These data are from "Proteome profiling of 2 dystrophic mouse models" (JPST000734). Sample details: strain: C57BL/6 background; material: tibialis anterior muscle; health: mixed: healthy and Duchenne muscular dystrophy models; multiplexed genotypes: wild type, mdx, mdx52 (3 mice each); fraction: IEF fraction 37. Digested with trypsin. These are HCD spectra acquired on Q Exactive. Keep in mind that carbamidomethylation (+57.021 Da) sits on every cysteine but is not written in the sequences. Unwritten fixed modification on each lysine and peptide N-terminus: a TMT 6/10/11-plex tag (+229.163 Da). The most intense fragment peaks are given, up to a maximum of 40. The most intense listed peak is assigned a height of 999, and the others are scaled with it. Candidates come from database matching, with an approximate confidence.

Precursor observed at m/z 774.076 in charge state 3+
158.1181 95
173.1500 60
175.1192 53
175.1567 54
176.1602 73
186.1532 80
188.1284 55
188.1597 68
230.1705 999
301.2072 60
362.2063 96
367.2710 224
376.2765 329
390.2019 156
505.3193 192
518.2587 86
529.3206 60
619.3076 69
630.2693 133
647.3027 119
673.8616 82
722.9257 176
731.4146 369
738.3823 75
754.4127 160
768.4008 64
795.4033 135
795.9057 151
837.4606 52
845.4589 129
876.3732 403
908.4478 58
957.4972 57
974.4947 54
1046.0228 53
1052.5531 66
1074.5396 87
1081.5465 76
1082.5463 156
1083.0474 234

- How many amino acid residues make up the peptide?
  Residues: 14.

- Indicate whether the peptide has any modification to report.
  None to report.

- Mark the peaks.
  intact tag = 230.1705, a1 = 362.2063, y1 = 376.2765, b1 = 390.2019, y2 = 505.3193, b2 = 518.2587, a3 = 619.3076, b3 = 647.3027, b8^2+ = 673.8616, y8^2+ = 722.9257, y4 = 731.4146, b9^2+ = 738.3823, prec-NH3^3+ = 768.4008, b10^2+ = 795.4033, b10^2+ iso1 = 795.9057, y11^2+ = 837.4606, y5 = 845.4589, b6 = 876.3732, b12^2+ = 908.4478, y13-NH3^2+ = 957.4972, y6 = 974.4947

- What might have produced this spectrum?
  CQEGGDIKENPEEK
Confidence: 99%

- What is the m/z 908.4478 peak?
  The peak at m/z 908.4478 belongs to b12^2+, i.e. the first 12 residues (CQEGGDIKENPE), charge 2+.